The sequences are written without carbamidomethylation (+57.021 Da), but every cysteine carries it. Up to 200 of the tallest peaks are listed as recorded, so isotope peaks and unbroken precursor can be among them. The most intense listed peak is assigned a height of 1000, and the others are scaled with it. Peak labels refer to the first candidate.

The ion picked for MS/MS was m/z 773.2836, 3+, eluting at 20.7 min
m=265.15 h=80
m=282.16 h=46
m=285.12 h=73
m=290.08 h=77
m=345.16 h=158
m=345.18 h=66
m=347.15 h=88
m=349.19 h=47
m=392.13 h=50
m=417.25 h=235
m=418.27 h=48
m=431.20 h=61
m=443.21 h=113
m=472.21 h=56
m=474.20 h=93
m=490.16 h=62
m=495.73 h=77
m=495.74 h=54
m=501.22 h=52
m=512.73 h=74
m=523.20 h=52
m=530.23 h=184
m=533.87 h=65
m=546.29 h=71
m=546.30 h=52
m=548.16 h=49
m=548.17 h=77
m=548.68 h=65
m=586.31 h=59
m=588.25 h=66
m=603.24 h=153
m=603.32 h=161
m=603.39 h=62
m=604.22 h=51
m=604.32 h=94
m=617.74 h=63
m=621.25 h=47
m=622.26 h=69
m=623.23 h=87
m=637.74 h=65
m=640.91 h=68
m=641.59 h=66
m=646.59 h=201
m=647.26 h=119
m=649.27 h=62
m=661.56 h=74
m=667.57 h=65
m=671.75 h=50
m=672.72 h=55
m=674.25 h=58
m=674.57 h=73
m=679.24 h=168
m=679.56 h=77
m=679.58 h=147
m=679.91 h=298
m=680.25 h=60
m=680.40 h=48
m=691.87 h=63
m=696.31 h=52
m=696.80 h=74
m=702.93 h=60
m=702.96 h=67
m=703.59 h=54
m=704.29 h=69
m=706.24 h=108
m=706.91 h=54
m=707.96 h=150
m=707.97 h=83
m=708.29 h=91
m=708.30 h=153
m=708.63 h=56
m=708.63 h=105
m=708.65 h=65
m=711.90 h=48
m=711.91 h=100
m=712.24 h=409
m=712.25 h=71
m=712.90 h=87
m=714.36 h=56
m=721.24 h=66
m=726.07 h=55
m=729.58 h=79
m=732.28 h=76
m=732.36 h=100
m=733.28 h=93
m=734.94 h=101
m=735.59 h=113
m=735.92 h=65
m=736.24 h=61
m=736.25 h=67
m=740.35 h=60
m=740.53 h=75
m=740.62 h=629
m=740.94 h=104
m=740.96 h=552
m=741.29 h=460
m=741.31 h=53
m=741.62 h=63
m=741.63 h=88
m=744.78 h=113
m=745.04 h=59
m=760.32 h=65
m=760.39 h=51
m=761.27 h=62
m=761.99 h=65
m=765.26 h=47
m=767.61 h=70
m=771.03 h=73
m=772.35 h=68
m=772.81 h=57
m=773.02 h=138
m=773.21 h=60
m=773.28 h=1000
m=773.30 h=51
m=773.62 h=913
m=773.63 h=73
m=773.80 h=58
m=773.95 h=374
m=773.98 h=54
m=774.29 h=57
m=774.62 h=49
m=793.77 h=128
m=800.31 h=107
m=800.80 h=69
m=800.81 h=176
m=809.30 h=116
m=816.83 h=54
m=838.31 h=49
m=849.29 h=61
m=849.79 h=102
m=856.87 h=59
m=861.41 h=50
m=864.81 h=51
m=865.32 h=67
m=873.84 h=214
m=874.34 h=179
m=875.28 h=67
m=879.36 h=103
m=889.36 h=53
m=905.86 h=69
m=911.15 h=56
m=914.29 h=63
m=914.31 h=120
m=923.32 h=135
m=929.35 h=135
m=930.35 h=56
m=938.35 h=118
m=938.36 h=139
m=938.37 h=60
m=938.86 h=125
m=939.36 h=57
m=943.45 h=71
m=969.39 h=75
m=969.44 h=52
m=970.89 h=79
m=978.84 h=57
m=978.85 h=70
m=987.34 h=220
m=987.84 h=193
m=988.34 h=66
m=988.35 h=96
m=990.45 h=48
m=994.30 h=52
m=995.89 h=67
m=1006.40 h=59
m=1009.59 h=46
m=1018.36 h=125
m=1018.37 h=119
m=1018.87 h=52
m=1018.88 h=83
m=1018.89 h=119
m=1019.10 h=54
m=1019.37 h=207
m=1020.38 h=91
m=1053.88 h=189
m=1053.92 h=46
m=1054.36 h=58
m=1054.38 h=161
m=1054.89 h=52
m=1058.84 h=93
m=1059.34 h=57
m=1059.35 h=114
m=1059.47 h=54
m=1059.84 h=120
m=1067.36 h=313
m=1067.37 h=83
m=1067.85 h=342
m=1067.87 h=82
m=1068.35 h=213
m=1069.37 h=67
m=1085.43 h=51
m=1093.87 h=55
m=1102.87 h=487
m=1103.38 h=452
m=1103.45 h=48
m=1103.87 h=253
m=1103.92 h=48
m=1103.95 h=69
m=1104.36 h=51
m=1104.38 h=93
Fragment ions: y4 (417.25), y5 +E (546.29), y6 +G (603.32), y7 +E (732.36), y8 +E (861.41), y8++ (431.20), y9 +E (990.45), y9++ (495.73), y13++ (793.77), y16++ +EEE (987.34), y17++ +C (1067.36), y17+++ (711.91), y18++ +A (1102.87), y18+++ (735.59), b3 +IAC (345.16), b4 +E (474.20), b5 +E (603.24), b6 +E (732.28), b7 +F (879.36), y7-H2O (714.36), y10-H3PO4 (1059.47), y10-H3PO4++ (530.23), y13-H3PO4++ (744.78), y14-H3PO4++ (809.30), y14-H2O++ (849.29), y14-NH3++ (849.79), y15-H3PO4++ (873.84), y15-NH3++ (914.31), y16-H3PO4++ (938.35), y16-NH3++ (978.84), y17-H3PO4++ (1018.36), y17-NH3++ (1058.84), y18-H3PO4++ (1053.88), y18-H2O++ (1093.87), a6 (704.29), precursor-H3PO4+++ (740.62), precursor-NH3+++ (767.61), precursor+++ (773.28), int. CE (290.08), int. ACEE (490.16), int. CEEE (548.17), y6 iso1 (604.32), y18+++ iso1 (735.92), precursor-H3PO4+++ iso1 (740.96), precursor-H3PO4+++ iso2 (741.29), precursor-H3PO4+++ iso3 (741.62), precursor+++ iso1 (773.62), precursor+++ iso2 (773.95), precursor+++ iso3 (774.29), y15-H3PO4++ iso1 (874.34), y16++ iso1 (987.84), y16++ iso2 (988.34), y16++ iso2 (988.35), y17-H3PO4++ iso1 (1018.87), y18-H3PO4++ iso1 (1054.38), y18-H3PO4++ iso2 (1054.89), y17-NH3++ iso1 (1059.34), y17-NH3++ iso1 (1059.35), y17-NH3++ iso2 (1059.84), y17++ iso1 (1067.87), y18++ iso1 (1103.38), y18++ iso2 (1103.87)
Suggested sequence: IACEEEFS[Phospho]DS[Phospho]EEEGEGGRK
Certainty: 0.99
Alternative assignments: -
Mods: phosphorylation on S8 and phosphorylation on S10 | Calculated monoisotopic mass: 2316.8131 Da | Error: +6.8 ppm | Intensity explained: 49% | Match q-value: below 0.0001 | Protein match: Histone deacetylase 1 (HDAC1, Q13547) | Residues: 414-432

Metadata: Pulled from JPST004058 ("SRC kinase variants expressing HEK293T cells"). Derived from Homo sapiens. Experimental condition: strain: HEK293T; material: cell lysate; extract: TiO2 phosphopeptide enrichment. The proteins had been digested by trypsin.